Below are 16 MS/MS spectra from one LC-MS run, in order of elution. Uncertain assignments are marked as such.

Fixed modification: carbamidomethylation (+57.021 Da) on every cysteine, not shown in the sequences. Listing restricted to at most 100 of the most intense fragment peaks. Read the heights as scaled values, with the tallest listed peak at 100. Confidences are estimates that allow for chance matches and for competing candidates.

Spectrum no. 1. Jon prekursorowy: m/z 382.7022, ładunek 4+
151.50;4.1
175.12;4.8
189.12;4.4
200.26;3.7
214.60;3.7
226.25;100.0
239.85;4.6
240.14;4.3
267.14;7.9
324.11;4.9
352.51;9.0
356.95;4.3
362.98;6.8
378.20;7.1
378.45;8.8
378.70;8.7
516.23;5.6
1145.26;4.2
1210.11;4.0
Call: no confident match

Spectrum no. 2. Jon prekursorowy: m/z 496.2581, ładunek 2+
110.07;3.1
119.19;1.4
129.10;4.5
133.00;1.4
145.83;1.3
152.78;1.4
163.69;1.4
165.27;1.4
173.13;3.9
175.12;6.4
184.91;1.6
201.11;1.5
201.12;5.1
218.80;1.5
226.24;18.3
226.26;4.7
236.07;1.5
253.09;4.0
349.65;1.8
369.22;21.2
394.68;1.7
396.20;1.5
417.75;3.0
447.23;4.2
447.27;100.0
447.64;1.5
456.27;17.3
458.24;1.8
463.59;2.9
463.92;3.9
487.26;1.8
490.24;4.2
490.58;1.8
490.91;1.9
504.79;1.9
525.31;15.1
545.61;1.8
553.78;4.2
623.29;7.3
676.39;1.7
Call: no confident match

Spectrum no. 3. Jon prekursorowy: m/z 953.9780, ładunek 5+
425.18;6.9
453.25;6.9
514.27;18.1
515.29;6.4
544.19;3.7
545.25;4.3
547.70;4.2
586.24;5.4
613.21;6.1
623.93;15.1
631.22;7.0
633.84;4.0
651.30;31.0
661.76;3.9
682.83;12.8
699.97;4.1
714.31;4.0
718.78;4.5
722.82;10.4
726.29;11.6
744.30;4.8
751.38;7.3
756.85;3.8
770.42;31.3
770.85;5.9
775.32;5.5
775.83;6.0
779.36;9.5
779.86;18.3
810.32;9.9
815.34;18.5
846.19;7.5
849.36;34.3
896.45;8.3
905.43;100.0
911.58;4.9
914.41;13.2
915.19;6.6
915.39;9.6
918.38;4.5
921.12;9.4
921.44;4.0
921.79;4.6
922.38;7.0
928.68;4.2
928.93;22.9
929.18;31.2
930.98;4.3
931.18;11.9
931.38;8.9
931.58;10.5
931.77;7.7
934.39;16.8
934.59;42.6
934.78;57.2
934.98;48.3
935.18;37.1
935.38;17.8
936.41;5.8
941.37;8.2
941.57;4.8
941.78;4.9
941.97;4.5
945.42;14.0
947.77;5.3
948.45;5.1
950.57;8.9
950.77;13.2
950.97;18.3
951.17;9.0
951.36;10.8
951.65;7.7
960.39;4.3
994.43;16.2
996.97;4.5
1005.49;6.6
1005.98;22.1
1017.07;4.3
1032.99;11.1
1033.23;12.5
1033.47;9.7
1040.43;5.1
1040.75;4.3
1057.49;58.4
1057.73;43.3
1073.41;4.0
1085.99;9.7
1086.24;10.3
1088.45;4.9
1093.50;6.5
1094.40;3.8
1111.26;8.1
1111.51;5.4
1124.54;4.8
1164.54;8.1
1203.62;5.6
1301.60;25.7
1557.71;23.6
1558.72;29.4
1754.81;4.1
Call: no reliable match

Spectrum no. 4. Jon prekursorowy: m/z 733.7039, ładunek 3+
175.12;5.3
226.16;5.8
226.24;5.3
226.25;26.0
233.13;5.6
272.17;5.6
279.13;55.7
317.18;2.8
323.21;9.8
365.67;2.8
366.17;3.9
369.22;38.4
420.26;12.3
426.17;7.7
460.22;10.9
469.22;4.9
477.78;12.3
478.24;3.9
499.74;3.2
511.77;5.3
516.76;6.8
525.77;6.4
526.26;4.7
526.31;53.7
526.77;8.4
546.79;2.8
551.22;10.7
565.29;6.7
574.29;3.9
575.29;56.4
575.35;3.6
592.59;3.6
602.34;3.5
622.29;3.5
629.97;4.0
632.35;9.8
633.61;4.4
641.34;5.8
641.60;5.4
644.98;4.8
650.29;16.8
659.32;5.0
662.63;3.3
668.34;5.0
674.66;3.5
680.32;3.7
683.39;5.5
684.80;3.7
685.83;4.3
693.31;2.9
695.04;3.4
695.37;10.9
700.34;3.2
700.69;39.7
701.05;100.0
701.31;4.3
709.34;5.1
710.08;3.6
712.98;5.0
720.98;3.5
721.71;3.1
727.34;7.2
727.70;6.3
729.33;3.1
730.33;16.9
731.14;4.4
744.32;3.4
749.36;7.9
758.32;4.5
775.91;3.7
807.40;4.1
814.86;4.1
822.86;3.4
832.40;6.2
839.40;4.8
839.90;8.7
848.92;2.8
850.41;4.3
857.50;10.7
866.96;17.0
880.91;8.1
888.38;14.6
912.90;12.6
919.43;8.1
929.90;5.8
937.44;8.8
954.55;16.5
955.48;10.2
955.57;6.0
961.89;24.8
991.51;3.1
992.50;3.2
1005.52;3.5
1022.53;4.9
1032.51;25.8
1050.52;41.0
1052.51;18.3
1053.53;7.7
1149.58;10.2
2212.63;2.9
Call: PSDNHVVTSLPPPKPPS[Phospho]PPR (0.90)
Modified residues: phosphorylation on S17
Residues the ladder does not order: P1-H5, P13-K14, P15-S17
Peak identities:
* 175.12 = y1+
* 272.17 = y2+
* 369.22 = y3+
* 730.33 = y6+
* 365.67 = y6++
* 955.48 = y8+
* 478.24 = y8++
* 526.77 = y9++
* 1149.58 = y10+
* 575.29 = y10++
* 551.22 = b5+
* 650.29 = b6+
* 749.36 = b7+
* 850.41 = b8+
* 937.44 = b9+
* 469.22 = b9++
* 1050.52 = b10+
* 525.77 = b10++
* 574.29 = b11++
* 632.35 = y6-H3PO4+
* 857.50 = y8-H3PO4+
* 954.55 = y9-H3PO4+
* 477.78 = y9-H3PO4++
* 526.31 = y10-H3PO4++
* 366.17 = b7-H2O++
* 832.40 = b8-H2O+
* 919.43 = b9-H2O+
* 460.22 = b9-H2O++
* 1032.51 = b10-H2O+
* 516.76 = b10-H2O++
* 565.29 = b11-H2O++
* 866.96 = b17-H3PO4++
* 622.29 = a6+
* 1022.53 = a10+
* 701.05 = prec-H3PO4+++
* 727.70 = prec-H2O+++
* 226.16 = internal PK
* 323.21 = internal PPK
* 420.26 = internal PPPK

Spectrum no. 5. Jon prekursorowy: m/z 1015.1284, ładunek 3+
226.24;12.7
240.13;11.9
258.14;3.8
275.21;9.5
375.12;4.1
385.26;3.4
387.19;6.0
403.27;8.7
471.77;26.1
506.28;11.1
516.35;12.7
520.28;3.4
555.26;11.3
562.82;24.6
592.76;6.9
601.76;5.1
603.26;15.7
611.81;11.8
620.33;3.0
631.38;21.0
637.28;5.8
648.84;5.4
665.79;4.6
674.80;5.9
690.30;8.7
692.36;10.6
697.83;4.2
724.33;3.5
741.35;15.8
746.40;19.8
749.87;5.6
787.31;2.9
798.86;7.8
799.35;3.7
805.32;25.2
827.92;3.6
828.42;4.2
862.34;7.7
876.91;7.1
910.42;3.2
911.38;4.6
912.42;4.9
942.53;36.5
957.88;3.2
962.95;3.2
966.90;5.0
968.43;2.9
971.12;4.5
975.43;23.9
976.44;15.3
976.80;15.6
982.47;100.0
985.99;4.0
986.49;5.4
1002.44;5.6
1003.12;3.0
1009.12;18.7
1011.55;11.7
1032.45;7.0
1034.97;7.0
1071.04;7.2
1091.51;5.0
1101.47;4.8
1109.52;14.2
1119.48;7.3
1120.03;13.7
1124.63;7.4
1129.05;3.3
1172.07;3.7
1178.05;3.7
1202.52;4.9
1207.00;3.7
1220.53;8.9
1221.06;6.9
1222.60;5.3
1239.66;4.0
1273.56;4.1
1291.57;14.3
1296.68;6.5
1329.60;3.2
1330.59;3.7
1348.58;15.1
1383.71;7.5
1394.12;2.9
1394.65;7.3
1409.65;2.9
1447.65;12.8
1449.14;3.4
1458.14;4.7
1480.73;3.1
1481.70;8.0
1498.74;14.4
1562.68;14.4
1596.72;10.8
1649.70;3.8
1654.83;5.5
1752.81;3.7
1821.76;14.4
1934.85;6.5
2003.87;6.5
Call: KEETDSNGIGSTAGVDSGDIS[Phospho]PVDDIQKK with an M+1 precursor (0.90)
Modified residues: phosphorylation on S21
Residues the ladder does not order: K1-E2, T4-D5, G10-S11, G14-V15, G18-D19, P22-V23
Peak identities:
* 275.21 = y2+
* 403.27 = y3+
* 516.35 = y4+
* 631.38 = y5+
* 746.40 = y6+
* 942.53 = y8+
* 471.77 = y8++
* 1109.52 = y9+
* 555.26 = y9++
* 1222.60 = y10+
* 611.81 = y10++
* 1394.65 = y12+
* 697.83 = y12++
* 1481.70 = y13+
* 741.35 = y13++
* 1596.72 = y14+
* 798.86 = y14++
* 1752.81 = y16+
* 876.91 = y16++
* 912.42 = y17++
* 962.95 = y18++
* 1034.97 = y20++
* 1091.51 = y21++
* 1120.03 = y22++
* 258.14 = b2+
* 387.19 = b3+
* 603.26 = b5+
* 690.30 = b6+
* 385.26 = y3-H2O+
* 1011.55 = y9-H3PO4+
* 506.28 = y9-H3PO4++
* 1124.63 = y10-H3PO4+
* 562.82 = y10-H3PO4++
* 1239.66 = y11-H3PO4+
* 620.33 = y11-H3PO4++
* 1296.68 = y12-H3PO4+
* 648.84 = y12-H3PO4++
* 1383.71 = y13-H3PO4+
* 692.36 = y13-H3PO4++
* 1498.74 = y14-H3PO4+
* 749.87 = y14-H3PO4++
* 1654.83 = y16-H3PO4+
* 827.92 = y16-H3PO4++
* 985.99 = y20-H3PO4++
* 1071.04 = y22-H3PO4++
* 1449.14 = y28-NH3++
* 240.13 = b2-H2O+
* 787.31 = b7-NH3+
* 1101.47 = b11-NH3+
* 1202.52 = b12-NH3+
* 601.76 = b12-NH3++
* 1273.56 = b13-NH3+
* 637.28 = b13-NH3++
* 1329.60 = b14-H2O+
* 1330.59 = b14-NH3+
* 665.79 = b14-NH3++
* 1009.12 = prec-NH3+++
* 375.12 = internal DSGD
* 828.42 = y16-H3PO4++ isotope
* 986.49 = y20-H3PO4++ isotope

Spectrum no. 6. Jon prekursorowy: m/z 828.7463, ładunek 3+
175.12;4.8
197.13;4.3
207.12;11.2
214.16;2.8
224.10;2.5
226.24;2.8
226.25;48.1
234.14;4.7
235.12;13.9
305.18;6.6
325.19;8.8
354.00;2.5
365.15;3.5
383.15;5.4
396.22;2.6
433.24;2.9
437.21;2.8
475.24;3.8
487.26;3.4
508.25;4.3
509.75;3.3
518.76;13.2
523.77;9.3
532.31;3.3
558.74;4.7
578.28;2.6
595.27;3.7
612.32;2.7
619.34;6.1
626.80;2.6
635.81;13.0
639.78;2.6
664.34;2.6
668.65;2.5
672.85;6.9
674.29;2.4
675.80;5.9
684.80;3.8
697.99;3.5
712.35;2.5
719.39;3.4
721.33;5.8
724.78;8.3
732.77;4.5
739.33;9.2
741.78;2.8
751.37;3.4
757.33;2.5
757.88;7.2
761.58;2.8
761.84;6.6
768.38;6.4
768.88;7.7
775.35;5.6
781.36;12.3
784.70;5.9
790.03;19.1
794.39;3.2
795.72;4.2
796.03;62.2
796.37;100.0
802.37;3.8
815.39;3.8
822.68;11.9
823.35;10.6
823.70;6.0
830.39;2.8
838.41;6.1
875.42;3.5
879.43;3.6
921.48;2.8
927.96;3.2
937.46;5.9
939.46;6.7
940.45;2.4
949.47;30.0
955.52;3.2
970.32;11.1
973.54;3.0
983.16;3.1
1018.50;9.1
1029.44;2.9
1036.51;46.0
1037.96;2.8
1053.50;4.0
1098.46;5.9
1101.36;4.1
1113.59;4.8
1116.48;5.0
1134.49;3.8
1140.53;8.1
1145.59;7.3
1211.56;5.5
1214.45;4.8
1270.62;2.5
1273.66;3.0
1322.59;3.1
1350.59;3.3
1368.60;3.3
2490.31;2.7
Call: unassigned

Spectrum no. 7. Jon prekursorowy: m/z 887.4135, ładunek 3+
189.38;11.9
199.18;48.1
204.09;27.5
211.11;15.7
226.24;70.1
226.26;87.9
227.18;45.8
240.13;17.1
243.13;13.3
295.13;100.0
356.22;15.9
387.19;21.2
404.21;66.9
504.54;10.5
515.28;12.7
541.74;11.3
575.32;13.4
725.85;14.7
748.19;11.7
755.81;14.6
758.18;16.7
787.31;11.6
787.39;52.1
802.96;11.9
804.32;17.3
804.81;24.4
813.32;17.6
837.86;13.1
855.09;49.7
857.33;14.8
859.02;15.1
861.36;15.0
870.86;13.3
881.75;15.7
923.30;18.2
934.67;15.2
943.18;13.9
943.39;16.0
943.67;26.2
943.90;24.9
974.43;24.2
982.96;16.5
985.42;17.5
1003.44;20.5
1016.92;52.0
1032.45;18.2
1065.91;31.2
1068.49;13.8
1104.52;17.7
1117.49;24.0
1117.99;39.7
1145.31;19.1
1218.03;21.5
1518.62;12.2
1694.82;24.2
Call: ILEAGNDSTENVGS[Phospho]VGHIPDLESAR (0.75); or ILEAGNDS[Phospho]TENVGSVGHIPDLESAR (0.10); or anything else (0.15)
Too few site-determining ions to place the modification firmly.
Peak identities, taking the likeliest candidate:
* 575.32 = y5+
* 787.39 = y7+
* 974.43 = y18++
* 1117.49 = y21++
* 227.18 = b2+
* 356.22 = b3+
* 982.96 = y19-H3PO4++
* 1068.49 = y21-H3PO4++
* 199.18 = a2+
* 881.75 = prec-NH3+++
* 1117.99 = y21++ isotope

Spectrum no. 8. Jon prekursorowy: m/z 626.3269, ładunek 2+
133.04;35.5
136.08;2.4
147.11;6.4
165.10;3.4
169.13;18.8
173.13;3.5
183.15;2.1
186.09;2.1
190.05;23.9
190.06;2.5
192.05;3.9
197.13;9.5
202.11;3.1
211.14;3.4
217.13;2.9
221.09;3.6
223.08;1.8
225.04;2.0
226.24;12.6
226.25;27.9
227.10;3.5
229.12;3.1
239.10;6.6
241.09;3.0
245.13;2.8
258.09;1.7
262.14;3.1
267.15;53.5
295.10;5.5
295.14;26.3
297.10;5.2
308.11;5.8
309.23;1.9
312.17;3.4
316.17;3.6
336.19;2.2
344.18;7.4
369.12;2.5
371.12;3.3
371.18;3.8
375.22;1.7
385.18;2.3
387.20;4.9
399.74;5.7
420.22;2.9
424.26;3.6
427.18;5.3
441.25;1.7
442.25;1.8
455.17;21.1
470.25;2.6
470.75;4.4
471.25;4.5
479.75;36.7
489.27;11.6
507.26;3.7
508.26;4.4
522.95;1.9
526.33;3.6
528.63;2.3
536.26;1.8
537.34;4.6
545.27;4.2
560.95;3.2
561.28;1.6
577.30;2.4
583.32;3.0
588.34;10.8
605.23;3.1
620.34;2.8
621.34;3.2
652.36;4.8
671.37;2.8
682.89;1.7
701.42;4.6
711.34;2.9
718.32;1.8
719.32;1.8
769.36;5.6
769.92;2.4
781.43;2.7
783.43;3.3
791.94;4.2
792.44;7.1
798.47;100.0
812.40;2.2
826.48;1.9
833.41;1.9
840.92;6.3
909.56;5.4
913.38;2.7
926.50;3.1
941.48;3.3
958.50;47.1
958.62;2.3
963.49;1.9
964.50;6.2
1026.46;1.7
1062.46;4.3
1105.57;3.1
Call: no peptide assigned

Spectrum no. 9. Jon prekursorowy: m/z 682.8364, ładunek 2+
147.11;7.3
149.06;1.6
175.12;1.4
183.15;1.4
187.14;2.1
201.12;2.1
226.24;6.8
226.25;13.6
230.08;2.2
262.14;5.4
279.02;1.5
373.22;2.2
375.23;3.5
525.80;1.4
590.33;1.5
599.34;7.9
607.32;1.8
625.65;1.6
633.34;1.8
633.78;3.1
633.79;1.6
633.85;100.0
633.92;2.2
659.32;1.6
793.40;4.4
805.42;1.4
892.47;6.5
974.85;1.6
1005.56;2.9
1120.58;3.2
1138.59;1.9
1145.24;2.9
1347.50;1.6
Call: unassigned

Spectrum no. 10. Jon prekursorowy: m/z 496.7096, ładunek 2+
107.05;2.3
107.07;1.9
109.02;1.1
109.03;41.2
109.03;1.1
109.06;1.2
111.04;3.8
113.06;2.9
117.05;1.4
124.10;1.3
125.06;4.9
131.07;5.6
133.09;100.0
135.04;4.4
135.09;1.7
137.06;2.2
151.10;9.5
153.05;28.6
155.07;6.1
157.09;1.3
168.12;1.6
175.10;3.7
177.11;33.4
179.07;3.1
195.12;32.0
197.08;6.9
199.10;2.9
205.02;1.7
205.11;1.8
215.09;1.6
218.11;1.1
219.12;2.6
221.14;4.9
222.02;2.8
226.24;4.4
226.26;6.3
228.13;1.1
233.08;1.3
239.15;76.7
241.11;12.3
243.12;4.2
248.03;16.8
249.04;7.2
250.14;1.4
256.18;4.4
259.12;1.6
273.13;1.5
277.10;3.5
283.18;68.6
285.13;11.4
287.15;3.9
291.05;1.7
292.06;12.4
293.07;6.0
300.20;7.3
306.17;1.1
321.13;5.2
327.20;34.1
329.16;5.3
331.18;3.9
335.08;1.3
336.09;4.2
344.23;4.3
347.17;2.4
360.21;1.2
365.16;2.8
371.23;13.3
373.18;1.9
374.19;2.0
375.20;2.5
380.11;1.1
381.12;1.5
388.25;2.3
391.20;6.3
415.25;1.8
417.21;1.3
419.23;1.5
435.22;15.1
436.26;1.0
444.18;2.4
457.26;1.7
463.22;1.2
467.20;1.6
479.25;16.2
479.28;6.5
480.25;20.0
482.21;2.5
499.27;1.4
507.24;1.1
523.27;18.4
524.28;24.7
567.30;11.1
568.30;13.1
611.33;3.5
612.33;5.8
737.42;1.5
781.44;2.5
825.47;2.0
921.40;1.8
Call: no reliable match

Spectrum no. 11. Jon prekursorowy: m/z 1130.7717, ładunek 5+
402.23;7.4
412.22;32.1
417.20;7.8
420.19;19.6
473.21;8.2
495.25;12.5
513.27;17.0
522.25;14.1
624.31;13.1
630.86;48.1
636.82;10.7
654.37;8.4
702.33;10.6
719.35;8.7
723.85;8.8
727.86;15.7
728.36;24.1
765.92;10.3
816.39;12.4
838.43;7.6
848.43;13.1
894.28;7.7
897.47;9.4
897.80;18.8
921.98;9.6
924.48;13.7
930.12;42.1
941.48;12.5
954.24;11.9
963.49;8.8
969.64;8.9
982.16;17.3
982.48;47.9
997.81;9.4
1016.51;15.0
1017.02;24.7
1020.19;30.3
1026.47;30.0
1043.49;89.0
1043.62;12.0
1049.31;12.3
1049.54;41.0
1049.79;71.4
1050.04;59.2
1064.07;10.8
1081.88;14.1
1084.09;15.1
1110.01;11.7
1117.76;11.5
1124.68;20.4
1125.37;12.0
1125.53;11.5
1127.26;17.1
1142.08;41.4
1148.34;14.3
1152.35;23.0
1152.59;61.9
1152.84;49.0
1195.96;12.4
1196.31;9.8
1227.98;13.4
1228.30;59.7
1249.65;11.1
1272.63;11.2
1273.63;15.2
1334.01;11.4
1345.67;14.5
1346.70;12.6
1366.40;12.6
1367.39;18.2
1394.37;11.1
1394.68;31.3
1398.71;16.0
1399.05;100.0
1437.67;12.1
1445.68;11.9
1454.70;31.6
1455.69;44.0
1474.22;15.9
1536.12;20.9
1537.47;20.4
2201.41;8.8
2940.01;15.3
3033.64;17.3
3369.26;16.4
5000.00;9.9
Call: unidentified

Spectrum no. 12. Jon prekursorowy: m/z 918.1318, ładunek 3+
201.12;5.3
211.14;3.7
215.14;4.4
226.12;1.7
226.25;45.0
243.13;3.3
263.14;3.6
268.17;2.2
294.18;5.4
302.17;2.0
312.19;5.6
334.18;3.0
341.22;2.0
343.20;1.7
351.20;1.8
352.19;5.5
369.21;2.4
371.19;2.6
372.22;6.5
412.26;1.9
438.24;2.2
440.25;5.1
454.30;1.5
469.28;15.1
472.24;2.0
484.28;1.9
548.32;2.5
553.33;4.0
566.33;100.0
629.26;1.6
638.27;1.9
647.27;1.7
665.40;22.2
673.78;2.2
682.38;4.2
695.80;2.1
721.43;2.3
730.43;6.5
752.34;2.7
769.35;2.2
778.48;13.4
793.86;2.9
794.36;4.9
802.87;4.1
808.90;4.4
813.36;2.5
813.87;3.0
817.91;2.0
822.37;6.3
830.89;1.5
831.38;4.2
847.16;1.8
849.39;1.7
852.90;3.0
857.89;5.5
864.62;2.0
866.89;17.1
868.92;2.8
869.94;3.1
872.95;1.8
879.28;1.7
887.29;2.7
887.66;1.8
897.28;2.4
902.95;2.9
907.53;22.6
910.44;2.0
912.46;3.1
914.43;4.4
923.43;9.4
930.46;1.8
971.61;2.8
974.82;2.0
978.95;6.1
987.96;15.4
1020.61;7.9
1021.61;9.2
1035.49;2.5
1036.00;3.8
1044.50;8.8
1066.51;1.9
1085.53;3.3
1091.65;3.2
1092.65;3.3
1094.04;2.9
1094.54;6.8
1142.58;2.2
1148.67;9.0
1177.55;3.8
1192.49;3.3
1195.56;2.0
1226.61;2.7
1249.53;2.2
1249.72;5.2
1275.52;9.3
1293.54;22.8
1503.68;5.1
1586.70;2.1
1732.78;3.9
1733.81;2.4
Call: none found

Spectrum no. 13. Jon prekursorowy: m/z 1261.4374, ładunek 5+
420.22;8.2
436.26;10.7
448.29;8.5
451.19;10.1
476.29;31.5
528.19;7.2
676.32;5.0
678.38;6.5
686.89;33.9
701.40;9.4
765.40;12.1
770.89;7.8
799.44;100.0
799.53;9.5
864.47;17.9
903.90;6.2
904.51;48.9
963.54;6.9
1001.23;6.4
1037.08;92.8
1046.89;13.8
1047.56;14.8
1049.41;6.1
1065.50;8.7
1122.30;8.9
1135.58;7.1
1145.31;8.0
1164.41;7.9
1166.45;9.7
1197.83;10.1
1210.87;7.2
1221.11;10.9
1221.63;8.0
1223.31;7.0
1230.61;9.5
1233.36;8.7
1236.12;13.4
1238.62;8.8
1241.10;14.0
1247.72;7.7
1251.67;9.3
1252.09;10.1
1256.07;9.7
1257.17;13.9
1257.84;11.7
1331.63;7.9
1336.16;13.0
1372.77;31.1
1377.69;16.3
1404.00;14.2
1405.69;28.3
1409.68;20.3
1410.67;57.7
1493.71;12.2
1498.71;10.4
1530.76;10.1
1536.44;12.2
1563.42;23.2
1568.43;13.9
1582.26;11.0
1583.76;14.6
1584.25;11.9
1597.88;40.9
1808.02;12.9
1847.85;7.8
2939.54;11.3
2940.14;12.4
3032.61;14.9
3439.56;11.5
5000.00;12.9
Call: unidentified

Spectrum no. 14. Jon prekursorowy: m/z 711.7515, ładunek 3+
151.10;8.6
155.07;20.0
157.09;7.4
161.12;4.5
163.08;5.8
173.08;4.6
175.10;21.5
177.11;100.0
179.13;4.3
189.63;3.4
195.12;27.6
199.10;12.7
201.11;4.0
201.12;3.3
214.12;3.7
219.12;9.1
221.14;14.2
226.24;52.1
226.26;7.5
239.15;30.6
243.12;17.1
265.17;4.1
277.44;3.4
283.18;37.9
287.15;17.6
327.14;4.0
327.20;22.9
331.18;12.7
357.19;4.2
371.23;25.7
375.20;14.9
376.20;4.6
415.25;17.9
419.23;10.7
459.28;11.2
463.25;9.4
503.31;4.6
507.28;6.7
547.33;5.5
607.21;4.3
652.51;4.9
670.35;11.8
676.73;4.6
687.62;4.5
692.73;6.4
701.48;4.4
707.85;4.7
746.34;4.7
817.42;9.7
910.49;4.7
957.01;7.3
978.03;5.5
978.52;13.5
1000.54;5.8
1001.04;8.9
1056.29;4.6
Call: no confident match

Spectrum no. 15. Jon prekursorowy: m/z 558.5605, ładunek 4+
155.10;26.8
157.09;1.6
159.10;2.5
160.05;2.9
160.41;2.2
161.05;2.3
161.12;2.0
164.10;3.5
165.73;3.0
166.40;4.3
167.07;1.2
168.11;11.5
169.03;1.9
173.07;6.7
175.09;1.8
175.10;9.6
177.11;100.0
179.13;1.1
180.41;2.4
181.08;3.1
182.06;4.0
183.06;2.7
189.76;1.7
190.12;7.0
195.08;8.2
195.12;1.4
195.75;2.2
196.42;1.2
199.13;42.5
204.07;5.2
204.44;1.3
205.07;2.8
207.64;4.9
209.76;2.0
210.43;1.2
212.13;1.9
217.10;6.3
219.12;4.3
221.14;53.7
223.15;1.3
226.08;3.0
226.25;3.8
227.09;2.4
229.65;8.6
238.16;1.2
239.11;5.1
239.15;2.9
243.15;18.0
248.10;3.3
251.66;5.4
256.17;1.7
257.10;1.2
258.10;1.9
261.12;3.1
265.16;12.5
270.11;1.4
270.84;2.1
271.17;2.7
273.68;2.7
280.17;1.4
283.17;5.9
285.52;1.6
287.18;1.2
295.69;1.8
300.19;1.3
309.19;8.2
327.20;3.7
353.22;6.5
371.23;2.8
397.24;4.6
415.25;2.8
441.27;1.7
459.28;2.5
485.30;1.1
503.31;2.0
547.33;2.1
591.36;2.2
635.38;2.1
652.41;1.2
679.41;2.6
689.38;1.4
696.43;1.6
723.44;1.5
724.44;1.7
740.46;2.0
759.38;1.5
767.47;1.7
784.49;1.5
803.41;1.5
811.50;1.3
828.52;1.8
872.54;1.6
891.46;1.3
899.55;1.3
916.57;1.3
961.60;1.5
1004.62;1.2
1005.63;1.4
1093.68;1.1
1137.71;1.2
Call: not identified

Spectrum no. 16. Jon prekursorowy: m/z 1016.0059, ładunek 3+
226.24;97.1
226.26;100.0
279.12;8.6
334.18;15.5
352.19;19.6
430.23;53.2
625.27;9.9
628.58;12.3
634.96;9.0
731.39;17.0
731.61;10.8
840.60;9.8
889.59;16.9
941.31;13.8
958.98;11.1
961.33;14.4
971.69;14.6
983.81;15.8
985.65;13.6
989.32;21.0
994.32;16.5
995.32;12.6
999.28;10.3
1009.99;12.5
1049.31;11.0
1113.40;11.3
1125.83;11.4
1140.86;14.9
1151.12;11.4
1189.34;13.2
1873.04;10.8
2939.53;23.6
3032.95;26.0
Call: no peptide assigned

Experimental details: Species sampled: Arabidopsis thaliana. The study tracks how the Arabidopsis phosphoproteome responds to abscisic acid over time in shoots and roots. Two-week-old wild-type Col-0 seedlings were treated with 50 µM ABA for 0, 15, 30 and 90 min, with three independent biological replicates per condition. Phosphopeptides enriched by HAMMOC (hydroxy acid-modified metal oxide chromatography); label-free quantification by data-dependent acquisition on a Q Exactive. Recorded for this sample: strain: Col-0; genotype: wild type; material: root; treatment: abscisic acid (ABA); dose: 50 µM; time: 0 min; extract: phosphopeptide enrichment (HAMMOC). Peptides were generated by digestion with trypsin. Mass spectrometer Q Exactive, fragmentation HCD.